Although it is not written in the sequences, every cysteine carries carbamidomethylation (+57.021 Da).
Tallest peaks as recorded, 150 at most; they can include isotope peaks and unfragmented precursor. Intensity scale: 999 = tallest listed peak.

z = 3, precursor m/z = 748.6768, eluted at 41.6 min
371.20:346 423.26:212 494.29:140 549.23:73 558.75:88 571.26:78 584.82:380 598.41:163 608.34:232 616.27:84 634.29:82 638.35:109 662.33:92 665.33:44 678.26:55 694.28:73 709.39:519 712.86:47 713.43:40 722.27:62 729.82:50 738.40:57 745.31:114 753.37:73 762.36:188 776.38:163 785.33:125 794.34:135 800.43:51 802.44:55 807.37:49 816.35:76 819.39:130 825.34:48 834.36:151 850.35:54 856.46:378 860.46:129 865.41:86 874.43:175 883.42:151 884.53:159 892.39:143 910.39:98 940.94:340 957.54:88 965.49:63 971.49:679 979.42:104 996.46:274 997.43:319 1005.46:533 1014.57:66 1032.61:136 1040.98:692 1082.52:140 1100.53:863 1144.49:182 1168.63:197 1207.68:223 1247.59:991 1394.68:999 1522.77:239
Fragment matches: 423.26 -> y3, 494.29 -> y4, 608.34 -> y5, 709.39 -> y6, 856.46 -> y7, 971.49 -> y8, 1100.53 -> y9, 1247.59 -> y10, 1394.68 -> y11, 1522.77 -> y12, 819.39 -> y13²⁺, 883.42 -> y14²⁺, 940.94 -> y15²⁺, 1005.46 -> y16²⁺, 1040.98 -> y17²⁺, 722.27 -> b6, 850.35 -> b7, 997.43 -> b8, 1144.49 -> b9, 1082.52 -> y9-H2O, 753.37 -> y12-NH3²⁺, 874.43 -> y14-H2O²⁺, 996.46 -> y16-H2O²⁺, 979.42 -> b8-H2O
First choice: YAEDQDKFFEDFTNAYIK (confident, 99%)
Formula: C104H142N22O34
Error: +1.2 ppm
Intensity explained: 66%
Cleavages seen: 15 of 17
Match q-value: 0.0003

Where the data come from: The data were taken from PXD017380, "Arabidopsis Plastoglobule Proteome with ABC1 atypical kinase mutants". Sample organism: Arabidopsis thaliana. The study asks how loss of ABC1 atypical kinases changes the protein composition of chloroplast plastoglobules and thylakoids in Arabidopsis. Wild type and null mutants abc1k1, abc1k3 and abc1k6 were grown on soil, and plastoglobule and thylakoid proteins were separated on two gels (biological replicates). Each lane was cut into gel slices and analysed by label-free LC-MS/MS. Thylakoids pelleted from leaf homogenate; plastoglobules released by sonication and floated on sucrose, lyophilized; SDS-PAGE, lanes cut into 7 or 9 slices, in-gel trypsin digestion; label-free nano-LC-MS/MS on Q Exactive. The sample: strain: Col-0; time: 2.5 weeks growth; medium: soil, 16 hour photoperiod. Enzyme used for proteolysis: trypsin. The measurements were made on Q Exactive.